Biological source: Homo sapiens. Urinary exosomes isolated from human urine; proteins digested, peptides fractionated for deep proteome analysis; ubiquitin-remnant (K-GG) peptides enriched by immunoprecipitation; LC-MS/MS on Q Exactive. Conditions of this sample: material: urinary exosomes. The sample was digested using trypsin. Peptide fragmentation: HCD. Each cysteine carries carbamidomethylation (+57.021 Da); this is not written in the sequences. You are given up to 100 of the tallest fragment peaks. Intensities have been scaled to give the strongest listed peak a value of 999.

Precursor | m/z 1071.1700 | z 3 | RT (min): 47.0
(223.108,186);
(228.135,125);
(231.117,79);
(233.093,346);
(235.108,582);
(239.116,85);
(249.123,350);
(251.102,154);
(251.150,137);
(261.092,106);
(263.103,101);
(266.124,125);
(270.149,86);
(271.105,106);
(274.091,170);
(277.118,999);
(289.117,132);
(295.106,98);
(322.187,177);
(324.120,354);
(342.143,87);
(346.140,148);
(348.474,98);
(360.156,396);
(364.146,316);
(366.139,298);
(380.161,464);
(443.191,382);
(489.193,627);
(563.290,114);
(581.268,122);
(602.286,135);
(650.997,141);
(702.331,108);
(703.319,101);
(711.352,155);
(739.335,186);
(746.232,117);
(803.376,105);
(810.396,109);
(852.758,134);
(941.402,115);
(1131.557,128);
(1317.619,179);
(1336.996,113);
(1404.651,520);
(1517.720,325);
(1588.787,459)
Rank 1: YSFEMVQPDFELHAISGEITNTHQFDR [0.90]
Monoisotopic mass: 3210.4717 Da; Matched intensity: 34%; Cleavages seen: 8 of 26; Protein's organism: Homo sapiens; Residues the ladder does not order: Y1-S2, F3-H13, G17-E18, I19-N21, H23-R27
Labelled peaks: 1404.651 = y12; 380.161 = b3-H2O; 1588.787 = y14; 360.156 = internal-EMV; 233.093 = b2-H2O; 1517.720 = y13; 223.108 = a2; 1317.619 = y11; 322.187 = internal-LHA; 251.102 = b2; 602.286 = internal-PDFEL; 1131.557 = y9; 702.331 = y5; 803.376 = y6